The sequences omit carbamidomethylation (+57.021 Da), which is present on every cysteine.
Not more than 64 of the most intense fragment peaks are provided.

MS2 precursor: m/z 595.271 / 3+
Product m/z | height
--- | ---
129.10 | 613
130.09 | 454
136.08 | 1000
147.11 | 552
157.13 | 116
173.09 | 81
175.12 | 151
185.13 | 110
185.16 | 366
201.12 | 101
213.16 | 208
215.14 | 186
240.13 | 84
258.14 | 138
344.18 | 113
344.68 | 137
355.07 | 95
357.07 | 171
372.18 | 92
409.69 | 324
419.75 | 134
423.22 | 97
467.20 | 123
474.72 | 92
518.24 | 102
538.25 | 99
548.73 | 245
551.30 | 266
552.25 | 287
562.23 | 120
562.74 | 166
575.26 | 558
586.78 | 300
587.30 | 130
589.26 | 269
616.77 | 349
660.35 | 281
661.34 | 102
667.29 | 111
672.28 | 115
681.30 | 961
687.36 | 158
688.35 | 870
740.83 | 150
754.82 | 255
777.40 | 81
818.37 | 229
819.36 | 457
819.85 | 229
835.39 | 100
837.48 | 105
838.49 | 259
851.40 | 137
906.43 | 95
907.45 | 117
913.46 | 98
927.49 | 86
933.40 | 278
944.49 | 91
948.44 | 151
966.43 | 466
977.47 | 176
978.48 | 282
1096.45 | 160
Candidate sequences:
1. RMTEGIYDHEEFEK (confidence 0.99)
Modifications: none; Calculated monoisotopic mass: 1782.7883 Da; Matched intensity: 65%
Ion assignments:
* 129.10 = y1-H2O
* 130.09 = y1-NH3
* 136.08 = Y immonium
* 147.11 = y1
* 258.14 = y2-H2O
* 344.68 = b6^2
* 372.18 = b3-NH3
* 409.69 = y6^2
* 423.22 = y3
* 467.20 = y7^2
* 474.72 = b8-H2O^2
* 518.24 = b4
* 548.73 = y8^2
* 552.25 = b9^2
* 575.26 = b5
* 589.26 = precursor-H2O^3
* 616.77 = b10^2
* 660.35 = a6
* 672.28 = b11-H2O^2
* 681.30 = b11^2
* 688.35 = b6
* 754.82 = b12^2
* 818.37 = y6
* 819.36 = b13^2
* 851.40 = b7
* 933.40 = y7
* 948.44 = b8-H2O
* 966.43 = b8
* 1096.45 = y8

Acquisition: The digesting enzyme was trypsin.